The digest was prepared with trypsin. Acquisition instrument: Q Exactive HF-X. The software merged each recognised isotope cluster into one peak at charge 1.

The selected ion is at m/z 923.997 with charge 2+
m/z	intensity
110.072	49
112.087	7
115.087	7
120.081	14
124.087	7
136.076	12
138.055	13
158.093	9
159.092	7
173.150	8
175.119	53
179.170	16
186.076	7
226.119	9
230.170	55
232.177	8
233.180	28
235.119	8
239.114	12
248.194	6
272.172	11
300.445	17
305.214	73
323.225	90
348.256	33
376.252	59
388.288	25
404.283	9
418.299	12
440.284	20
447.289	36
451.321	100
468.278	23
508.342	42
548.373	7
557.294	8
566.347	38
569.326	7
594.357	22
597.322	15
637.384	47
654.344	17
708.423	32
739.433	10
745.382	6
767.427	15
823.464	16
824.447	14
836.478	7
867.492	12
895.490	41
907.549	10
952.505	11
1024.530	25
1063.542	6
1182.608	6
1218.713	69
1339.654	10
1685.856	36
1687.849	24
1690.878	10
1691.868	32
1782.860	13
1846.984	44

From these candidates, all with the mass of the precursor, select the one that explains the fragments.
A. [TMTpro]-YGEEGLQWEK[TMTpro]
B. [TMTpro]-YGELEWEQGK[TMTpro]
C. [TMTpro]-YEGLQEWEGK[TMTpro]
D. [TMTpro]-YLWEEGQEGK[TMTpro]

C: [TMTpro]-YEGLQEWEGK[TMTpro].

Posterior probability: 0.99
Peak labels: Imm-Y (136.076), Imm-W (159.092), intact tag (305.214), a_1 (440.284), y_1 (451.321), b_1 (468.278), y_2 (508.342), a_2 (569.326), b_2 (597.322), y_3 (637.384), b_3 (654.344), a_4 (739.433), b_4 (767.427), y_4 (823.464), a_5 (867.492), b_5 (895.490), y_5 (952.505), b_6 (1024.530), y_6-NH3 (1063.542), b_8 (1339.654), precursor (1846.984)